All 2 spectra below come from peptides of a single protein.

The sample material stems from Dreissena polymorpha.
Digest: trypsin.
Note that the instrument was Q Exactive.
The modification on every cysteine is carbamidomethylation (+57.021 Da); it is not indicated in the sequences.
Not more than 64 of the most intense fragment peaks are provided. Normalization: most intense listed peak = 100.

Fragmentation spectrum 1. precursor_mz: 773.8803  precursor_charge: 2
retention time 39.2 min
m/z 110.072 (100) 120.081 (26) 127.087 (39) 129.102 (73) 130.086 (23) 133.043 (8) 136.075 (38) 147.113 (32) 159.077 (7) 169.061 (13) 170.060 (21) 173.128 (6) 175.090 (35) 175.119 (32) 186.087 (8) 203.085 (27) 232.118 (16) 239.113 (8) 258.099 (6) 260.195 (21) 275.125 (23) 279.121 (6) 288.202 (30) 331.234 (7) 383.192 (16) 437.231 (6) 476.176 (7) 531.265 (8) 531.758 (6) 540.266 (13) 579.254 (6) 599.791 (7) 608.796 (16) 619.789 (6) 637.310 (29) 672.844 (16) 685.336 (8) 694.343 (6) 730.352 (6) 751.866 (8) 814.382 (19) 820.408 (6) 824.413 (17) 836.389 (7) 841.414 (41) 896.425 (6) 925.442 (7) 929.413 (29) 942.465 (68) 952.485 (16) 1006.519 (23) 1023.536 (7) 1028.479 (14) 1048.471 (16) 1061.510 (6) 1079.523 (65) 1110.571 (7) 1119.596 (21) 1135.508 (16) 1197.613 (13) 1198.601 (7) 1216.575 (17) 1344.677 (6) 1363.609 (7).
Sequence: AMFSSAKNESYALK, 0.99
Explained peaks: y1-18 at 129.102 | Y immonium at 136.075 | a2 at 175.090 | y1 at 147.113 | b2 at 203.085 | F immonium at 120.081 | y9-17 at 1006.519 | y1-17 at 130.086 | y2 at 260.195 | y7 at 824.413 | y12^2 at 672.844 | y11 at 1197.613 | y3 at 331.234 | y10 at 1110.571 | y9 at 1023.536 | y12 at 1344.677

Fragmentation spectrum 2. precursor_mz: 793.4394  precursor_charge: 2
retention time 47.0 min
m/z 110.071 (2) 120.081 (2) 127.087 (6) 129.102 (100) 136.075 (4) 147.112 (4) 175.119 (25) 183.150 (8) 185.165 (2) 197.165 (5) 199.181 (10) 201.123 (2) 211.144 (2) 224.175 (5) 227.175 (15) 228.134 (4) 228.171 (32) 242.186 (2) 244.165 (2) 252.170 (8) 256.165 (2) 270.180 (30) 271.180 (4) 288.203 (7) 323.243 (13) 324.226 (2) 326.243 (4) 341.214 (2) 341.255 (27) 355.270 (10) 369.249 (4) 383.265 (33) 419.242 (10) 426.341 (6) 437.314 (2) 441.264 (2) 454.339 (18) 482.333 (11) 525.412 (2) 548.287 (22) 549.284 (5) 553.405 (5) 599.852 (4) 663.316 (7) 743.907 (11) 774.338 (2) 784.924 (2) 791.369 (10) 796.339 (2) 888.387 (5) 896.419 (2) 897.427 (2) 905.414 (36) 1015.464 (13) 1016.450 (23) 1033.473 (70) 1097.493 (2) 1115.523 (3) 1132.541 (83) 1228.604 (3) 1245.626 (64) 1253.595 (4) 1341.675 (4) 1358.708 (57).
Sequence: VKLLVQNQDEMIR, 0.99
Explained peaks: y9 at 1132.541 | y8 at 1033.473 | y10 at 1245.626 | y11 at 1358.708 | y7 at 905.414 | b2 at 228.171 | b3 at 341.255 | y1 at 175.119 | y8-17 at 1016.450 | y4 at 548.287 | b4 at 454.339 | internal-LL at 227.175 | b3-18 at 323.243 | y8-18 at 1015.464 | y12^2 at 743.907 | y6 at 791.369 | internal-LL-28 at 199.181 | internal-KLL at 355.270 | y3 at 419.242 | y5 at 663.316 | y2 at 288.203 | a4 at 426.341 | y7-17 at 888.387 | b5 at 553.405 | internal-VQ at 228.134 | internal-LLV at 326.243 | y11-17 at 1341.675 | y2-17 at 271.180 | y10-17 at 1228.604 | y9-17 at 1115.523 | a5 at 525.412 | b3-17 at 324.226 | internal-KL at 242.186 | b2-17 at 211.144 | b4-17 at 437.314 | y6-17 at 774.338 | p-17^2 at 784.924

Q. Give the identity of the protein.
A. ADP/ATP translocase (DPMN_023716, A0A9D4RBM8).

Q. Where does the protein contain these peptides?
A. VKLLVQNQDEMIR (38-50), AMFSSAKNESYALK (104-117).

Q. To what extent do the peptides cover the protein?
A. The peptides cover 27 of the 310 residues, i.e. 9%.